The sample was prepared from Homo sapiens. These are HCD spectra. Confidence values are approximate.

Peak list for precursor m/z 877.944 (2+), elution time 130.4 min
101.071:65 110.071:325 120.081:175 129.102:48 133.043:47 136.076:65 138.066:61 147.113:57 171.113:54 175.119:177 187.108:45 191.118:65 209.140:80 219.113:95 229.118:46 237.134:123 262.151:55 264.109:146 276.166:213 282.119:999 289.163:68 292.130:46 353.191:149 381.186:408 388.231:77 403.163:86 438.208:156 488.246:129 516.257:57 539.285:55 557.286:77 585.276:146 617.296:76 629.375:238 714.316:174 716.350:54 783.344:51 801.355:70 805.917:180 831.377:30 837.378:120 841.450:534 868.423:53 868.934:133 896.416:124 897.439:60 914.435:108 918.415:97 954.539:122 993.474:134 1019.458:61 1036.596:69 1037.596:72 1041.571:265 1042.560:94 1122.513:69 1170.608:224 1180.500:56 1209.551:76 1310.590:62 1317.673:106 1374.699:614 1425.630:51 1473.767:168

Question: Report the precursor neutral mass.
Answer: 1753.873 Da, which is the difference m/z − 1.00728 multiplied by 2.

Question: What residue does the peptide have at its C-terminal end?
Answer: Arginine, symbol R.

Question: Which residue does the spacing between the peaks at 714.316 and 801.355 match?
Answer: Delta = 87.039; match: serine (S) (residue mass 87.032).

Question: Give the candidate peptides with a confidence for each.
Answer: SGHVGFESLPDQLVNR
Reliability: secure

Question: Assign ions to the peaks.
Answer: 282.119 b3 | 1374.699 y12 | 841.450 y7 | 381.186 b4 | 110.071 imm H | 1041.571 y9 | 629.375 y5 | 1170.608 y10 | 805.917 y14++ | 175.119 y1 | 120.081 imm F | 714.316 b7 | 1473.767 y13 | 438.208 b5 | 353.191 a4 | 585.276 b6 | 264.109 b3-H2O | 993.474 b10-H2O | 868.934 p-H2O++ | 896.416 b9-H2O | 237.134 int HV | 954.539 y8 | 914.435 b9 | 1317.673 y11 | 209.140 int HV-CO | 388.231 y3 | 801.355 b8 | 289.163 y2 | 101.071 imm Q | 783.344 b8-H2O
Looks chimeric with: FALDTSEGVNQDTFGR [z=2] - 219.113 b2 | 837.378 y7 | 1122.513 y10 | 1209.551 y11 | 1310.590 y12 | 1425.630 y13